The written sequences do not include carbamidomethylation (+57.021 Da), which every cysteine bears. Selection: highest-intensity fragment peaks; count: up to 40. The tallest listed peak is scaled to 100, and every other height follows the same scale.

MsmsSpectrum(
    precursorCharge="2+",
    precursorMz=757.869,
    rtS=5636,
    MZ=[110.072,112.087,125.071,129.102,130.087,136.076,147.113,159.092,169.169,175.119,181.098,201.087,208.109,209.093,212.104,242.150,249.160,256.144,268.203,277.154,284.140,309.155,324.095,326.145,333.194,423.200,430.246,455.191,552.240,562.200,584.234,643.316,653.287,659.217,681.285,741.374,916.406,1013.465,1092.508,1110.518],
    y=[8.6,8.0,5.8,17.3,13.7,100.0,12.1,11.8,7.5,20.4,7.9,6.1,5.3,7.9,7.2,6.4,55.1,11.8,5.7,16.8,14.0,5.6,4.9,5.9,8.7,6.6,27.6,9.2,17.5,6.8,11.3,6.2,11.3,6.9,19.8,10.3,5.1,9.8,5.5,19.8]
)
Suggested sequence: YLQPPNNEEPWK
Probability correct: 0.99
Elemental formula: C70H99N17O21; Theoretical neutral mass: 1513.7201 Da; Observed mass: 1513.723 Da
Ions assigned:
147.113,y1
333.194,y2
430.246,y3
916.406,y7
1013.465,y8
1110.518,y9
277.154,b2
129.102,y1-H2O
130.087,y1-NH3
1092.508,y9-H2O
249.160,a2
212.104,int(PN)
242.150,int(LQ)
256.144,int(PW-CO)
284.140,int(PW)
309.155,int(PPN)
326.145,int(PNN)
423.200,int(PPNN)
455.191,int(PNNE)
552.240,int(PPNNE)
584.234,int(PNNEE)
681.285,int(PPNNEE)
136.076,Imm-Y
159.092,Imm-W

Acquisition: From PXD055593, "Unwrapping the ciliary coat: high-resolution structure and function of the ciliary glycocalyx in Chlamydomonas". Biological source: Chlamydomonas reinhardtii. Sample details: strain: M32; genotype: wild type; material: isolated cilia. Peptides were generated by digestion with trypsin. MS/MS on Q Exactive HF, fragmentation by HCD.